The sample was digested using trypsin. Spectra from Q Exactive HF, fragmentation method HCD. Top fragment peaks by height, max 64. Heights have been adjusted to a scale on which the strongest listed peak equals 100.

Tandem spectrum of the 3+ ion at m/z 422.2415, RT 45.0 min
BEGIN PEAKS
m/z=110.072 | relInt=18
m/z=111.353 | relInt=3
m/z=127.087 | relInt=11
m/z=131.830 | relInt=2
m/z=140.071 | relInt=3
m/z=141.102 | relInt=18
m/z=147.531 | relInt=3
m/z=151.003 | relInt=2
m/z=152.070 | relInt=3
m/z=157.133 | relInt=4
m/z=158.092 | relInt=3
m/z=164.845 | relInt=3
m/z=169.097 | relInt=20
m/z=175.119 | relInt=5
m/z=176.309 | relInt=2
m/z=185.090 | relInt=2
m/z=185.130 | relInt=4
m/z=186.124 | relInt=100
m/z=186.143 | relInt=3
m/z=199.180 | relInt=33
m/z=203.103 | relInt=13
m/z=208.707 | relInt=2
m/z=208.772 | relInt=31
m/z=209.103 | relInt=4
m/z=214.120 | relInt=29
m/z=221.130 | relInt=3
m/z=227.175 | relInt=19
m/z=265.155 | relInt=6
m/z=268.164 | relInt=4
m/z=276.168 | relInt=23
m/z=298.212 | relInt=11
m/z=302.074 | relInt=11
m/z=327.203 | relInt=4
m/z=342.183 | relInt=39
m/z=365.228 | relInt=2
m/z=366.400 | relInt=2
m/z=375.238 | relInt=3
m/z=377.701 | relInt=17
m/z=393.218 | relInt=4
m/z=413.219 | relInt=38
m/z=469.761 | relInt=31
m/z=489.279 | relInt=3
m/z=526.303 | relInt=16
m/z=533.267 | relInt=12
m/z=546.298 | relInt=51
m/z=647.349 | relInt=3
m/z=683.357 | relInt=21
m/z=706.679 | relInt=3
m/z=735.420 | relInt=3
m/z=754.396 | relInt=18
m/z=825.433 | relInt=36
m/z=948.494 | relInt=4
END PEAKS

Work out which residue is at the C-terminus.
It is arginine (R).

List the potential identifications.
NVIIAAHGNSLR
Confidence: 0.99

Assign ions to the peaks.
immonium H (110.072), IA-CO internal (157.133), y_1-NH3 (158.092), y_1 (175.119), IA internal (185.130), a_2 (186.124), II-CO internal (199.180), AH internal (209.103), b_2 (214.120), II internal (227.175), IIA internal (298.212), b_3 (327.203), y_6++ (342.183), y_3 (375.238), y_7++ (377.701), y_8++ (413.219), y_9++ (469.761), y_4 (489.279), y_10++ (526.303), y_5 (546.298), y_6 (683.357), y_7 (754.396), y_8 (825.433)